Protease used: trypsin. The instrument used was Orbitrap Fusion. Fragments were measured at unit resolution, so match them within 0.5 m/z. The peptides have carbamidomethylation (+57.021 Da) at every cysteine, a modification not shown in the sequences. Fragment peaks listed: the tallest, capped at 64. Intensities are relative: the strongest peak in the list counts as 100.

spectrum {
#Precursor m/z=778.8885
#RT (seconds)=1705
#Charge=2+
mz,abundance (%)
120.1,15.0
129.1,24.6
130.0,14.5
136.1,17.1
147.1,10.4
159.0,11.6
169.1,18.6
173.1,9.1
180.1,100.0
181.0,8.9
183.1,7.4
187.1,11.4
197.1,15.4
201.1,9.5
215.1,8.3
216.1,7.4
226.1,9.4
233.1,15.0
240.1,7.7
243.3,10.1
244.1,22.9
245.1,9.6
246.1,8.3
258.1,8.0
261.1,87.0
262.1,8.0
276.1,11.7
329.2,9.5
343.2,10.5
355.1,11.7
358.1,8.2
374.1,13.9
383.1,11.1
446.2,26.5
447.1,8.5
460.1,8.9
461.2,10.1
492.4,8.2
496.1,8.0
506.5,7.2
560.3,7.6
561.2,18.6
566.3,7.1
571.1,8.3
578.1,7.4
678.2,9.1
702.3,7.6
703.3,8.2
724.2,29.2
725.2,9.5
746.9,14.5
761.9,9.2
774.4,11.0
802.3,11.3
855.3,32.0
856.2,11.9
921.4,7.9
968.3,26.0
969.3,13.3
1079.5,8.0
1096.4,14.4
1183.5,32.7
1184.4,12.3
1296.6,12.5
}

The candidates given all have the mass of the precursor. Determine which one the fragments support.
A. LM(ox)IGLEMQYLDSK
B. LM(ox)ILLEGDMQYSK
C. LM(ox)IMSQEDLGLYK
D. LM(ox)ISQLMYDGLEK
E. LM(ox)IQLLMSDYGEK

Select D (LM(ox)ISQLMYDGLEK). b and y ions matched to peaks: 5 for A, 5 for B, 6 for C, 14 for D and 7 for E.

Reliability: 99%
Marked peaks:
- y1-H2O, 129.1
- immonium Y, 136.1
- y1, 147.1
- a2, 233.1
- y2-H2O, 258.1
- b2, 261.1
- y2, 276.1
- b3, 374.1
- y4, 446.2
- y4 isotope, 447.1
- b4, 461.2
- y5, 561.2
- b5-H2O, 571.1
- b6, 702.3
- y6, 724.2
- y6 isotope, 725.2
- y7, 855.3
- y7 isotope, 856.2
- y8, 968.3
- y8 isotope, 969.3
- y9, 1096.4
- y10, 1183.5
- y10 isotope, 1184.4
- y11, 1296.6